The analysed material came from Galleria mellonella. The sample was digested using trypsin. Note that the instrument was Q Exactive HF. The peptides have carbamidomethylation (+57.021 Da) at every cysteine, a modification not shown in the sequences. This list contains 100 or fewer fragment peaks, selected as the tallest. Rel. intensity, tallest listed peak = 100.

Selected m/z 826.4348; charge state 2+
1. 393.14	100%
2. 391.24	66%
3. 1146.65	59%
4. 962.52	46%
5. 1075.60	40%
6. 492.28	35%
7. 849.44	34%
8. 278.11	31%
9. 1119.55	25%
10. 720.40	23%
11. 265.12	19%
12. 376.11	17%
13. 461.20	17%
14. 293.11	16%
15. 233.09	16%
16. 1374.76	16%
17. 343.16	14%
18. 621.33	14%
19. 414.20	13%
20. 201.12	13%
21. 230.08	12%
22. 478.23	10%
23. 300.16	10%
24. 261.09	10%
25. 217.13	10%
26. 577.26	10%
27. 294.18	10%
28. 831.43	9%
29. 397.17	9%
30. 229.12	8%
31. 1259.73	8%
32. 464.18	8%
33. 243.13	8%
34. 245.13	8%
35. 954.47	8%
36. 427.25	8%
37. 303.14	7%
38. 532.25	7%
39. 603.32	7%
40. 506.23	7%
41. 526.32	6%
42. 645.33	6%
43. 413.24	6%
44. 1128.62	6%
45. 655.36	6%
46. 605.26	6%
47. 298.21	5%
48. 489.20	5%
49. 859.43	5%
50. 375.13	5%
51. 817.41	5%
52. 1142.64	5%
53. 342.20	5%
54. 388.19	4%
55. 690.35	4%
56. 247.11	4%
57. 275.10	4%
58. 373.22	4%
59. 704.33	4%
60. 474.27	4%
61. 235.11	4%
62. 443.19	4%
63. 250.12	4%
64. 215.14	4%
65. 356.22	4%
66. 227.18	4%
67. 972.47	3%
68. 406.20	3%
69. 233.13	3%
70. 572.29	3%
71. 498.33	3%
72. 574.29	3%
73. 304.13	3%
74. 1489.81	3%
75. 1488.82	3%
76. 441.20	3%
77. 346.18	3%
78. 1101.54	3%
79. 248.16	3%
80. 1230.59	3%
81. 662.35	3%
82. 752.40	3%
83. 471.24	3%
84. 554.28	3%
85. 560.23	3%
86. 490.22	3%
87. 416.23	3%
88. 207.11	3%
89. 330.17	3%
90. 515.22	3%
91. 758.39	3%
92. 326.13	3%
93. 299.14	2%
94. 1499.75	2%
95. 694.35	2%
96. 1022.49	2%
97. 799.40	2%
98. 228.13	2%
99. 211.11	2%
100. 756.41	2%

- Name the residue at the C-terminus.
  K, lysine.

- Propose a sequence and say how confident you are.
  YNDIALLEVETPFK
Confidence in the match: 0.99

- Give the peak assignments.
  393.14 b3 | 391.24 y3 | 1146.65 y10 | 962.52 y8 | 1075.60 y9 | 492.28 y4 | 849.44 y7 | 278.11 b2 | 720.40 y6 | 376.11 b3-NH3 | 1374.76 y12 | 343.16 internal NDI | 621.33 y5 | 414.20 internal NDIA | 201.12 internal DI-CO | 230.08 internal ND | 478.23 a4 | 300.16 internal DIA | 261.09 b2-NH3 | 217.13 internal PF-CO | 577.26 b5 | 294.18 y2 | 831.43 y7-H2O | 229.12 internal DI | 1259.73 y11 | 243.13 internal LE | 245.13 internal PF | 427.25 internal ALLE | 603.32 y5-H2O | 506.23 b4 | 413.24 internal DIAL | 1128.62 y10-H2O | 298.21 internal IAL | 489.20 b4-NH3 | 375.13 b3-H2O | 342.20 internal LEV | 690.35 b6 | 373.22 y3-H2O | 474.27 y4-H2O | 250.12 a2 | 215.14 internal LE-CO | 356.22 internal LLE | 227.18 internal LL | 346.18 internal TPF | 662.35 a6 | 471.24 internal LEVE | 560.23 b5-NH3 | 330.17 internal VET

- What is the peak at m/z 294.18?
  The m/z 294.18 peak is y2, meaning the last 2 residues (FK), charge 1+.

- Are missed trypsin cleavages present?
  No missed cleavages.

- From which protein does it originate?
  Serine protease snake-like (LOC113516519, A0ABM3N0V2), residues 266 to 279.

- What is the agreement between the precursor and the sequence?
  m/z calculated: 826.4325. Resulting error: +2.8 ppm.